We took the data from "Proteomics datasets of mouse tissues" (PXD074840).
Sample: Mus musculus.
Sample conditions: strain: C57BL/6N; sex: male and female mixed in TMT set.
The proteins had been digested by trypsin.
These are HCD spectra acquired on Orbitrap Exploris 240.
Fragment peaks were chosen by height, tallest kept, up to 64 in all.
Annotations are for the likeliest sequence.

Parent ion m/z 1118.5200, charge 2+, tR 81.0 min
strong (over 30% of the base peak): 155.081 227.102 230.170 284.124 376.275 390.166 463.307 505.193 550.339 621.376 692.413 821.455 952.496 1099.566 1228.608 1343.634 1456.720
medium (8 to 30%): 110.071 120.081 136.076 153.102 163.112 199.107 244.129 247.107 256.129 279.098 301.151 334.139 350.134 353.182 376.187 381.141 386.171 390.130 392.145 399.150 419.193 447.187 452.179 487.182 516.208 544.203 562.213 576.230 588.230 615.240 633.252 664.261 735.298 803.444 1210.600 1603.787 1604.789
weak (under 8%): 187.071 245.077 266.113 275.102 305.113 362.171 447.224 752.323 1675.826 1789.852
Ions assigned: 376.275 [y1+] | 463.307 [y2+] | 550.339 [y3+] | 621.376 [y4+] | 692.413 [y5+] | 821.455 [y6+] | 952.496 [y7+] | 1099.566 [y8+] | 1228.608 [y9+] | 1343.634 [y10+] | 1456.720 [y11+] | 1603.787 [y12+] | 1789.852 [y14+] | 155.081 [b2+] | 284.124 [b3+] | 447.187 [b4+] | 562.213 [b5+] | 633.252 [b6+] | 803.444 [y6-H2O+] | 1210.600 [y9-H2O+] | 266.113 [b3-H2O+] | 544.203 [b5-H2O+] | 615.240 [b6-H2O+] | 256.129 [a3+] | 419.193 [a4+] | 187.071 [DA internal] | 199.107 [PE-CO internal] | 227.102 [PE internal] | 245.077 [DE internal] | 279.098 [YD internal] | 334.139 [DAF internal] | 350.134 [YDA internal] | 376.187 [FLD internal] | 390.166 [PEY internal] | 392.145 [DEF internal] | 447.224 [DAFL internal] | 505.193 [PEYD internal] | 576.230 [PEYDA internal] | 120.081 [Imm-F] | 136.076 [Imm-Y] | 230.170 [cleaved tag] | 1604.789 [y12+ isotope]
Interpretation: GPEYDAFLDEFMEAASSK[TMT6plex] (confident, 99%)
PTMs: a TMT 6/10/11-plex tag on K18; Calculated mass: 2235.0245 Da; Precursor error: +0.4 ppm; Matched intensity: 87%; Cleavages seen: 16 of 17; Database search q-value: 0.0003; Protein match: NADP-dependent malic enzyme (Me1, P06801); Precursor neutral mass: 2235.025 Da